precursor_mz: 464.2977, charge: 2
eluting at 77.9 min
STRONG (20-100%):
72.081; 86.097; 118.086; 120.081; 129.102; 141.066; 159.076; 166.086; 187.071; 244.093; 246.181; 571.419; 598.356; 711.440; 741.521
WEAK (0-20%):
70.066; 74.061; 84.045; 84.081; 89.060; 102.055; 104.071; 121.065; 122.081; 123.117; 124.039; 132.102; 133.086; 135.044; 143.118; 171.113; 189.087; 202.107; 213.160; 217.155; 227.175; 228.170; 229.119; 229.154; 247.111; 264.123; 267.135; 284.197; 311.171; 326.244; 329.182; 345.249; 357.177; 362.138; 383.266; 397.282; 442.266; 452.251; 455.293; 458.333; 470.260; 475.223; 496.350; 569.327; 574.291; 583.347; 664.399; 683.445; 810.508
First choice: GEGLLIVKV, probability 99%
Modified residues: none; Error: +0.8 ppm; Bonds covered: 7 of 8; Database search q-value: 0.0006; From protein: Zinc finger protein 213 (ZNF213, O14771); Location: 15-23; Protein's organism: Homo sapiens
Peak assignments: 72.081 = imm(V), 84.045 = imm(E-H2O), 84.081 = imm(K-NH3), 86.097 = imm(L/I), 102.055 = imm(E), 118.086 = y1, 143.118 = int. GL-CO, 159.076 = a2, 171.113 = int. GL, 187.071 = b2, 213.160 = int. IV, 227.175 = int. LL, 228.170 = y2-H2O, 229.154 = y2-NH3, 244.093 = b3, 246.181 = y2, 284.197 = int. GLL, 326.244 = int. LIV, 329.182 = a4, 345.249 = y3, 357.177 = b4, 397.282 = int. GLLI, 442.266 = a5, 452.251 = b5-H2O, 455.293 = precursor-H2O²⁺, 458.333 = y4, 470.260 = b5, 571.419 = y5, 583.347 = b6, 664.399 = b7-H2O, 741.521 = y7, 810.508 = b8

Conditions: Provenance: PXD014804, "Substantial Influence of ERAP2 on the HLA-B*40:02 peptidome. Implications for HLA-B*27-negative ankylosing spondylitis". Source organism: Homo sapiens. Sample details: strain: HMy2.C1R transfected with HLA-B*40:02; material: B lymphoblastoid cells; extract: HLA class I-bound peptides (W6/32 immunoaffinity, acid elution). Note that the peptides were measured with no protease digestion. Spectra from Q Exactive, fragmentation method HCD.